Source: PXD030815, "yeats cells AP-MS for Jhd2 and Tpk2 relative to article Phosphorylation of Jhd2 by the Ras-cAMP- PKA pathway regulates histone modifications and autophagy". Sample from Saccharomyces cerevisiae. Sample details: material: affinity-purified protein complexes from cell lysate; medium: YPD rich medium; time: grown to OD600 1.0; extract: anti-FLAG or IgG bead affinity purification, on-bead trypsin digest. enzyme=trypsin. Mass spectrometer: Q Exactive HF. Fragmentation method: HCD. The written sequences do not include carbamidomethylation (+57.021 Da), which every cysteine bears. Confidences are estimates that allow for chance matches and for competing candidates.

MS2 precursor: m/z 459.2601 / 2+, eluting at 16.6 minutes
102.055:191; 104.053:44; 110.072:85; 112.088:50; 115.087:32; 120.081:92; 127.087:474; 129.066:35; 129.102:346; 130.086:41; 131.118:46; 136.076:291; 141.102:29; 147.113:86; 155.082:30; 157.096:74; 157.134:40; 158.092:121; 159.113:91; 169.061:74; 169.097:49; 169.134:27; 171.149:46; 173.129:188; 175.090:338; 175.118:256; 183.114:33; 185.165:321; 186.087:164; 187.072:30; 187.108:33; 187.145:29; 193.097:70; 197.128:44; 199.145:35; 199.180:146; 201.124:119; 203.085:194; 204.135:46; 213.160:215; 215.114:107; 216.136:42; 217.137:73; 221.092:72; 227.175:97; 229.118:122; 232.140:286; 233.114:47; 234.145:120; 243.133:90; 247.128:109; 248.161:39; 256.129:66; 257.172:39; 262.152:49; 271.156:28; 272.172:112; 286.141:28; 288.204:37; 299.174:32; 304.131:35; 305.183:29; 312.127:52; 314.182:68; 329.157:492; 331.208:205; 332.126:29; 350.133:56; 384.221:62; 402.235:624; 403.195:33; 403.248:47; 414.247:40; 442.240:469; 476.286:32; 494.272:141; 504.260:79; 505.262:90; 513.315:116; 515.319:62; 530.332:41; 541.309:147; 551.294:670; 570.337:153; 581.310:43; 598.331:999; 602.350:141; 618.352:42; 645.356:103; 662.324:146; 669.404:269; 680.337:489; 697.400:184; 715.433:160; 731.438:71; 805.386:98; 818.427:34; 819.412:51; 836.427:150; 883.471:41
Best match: AMLSIPASK (near certain)
Mods: none
Theoretical neutral mass: 916.5052 Da
Precursor mass error: +0.5 ppm
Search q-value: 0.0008
Protein match: Chorismate synthase ARO2 (ARO2, P28777)
Precursor neutral mass: 916.506 Da
Cleavage: one end was not made by the enzyme
Stretches of unproven order: A1-M2
Peak identities:
104.053 imm. M
129.102 y1-H2O
130.086 y1-NH3
147.113 y1
175.090 a2
203.085 b2
216.136 y2-H2O
234.145 y2
305.183 y3
384.221 y4-H2O
402.235 y4
515.319 y5
602.350 y6
715.433 y7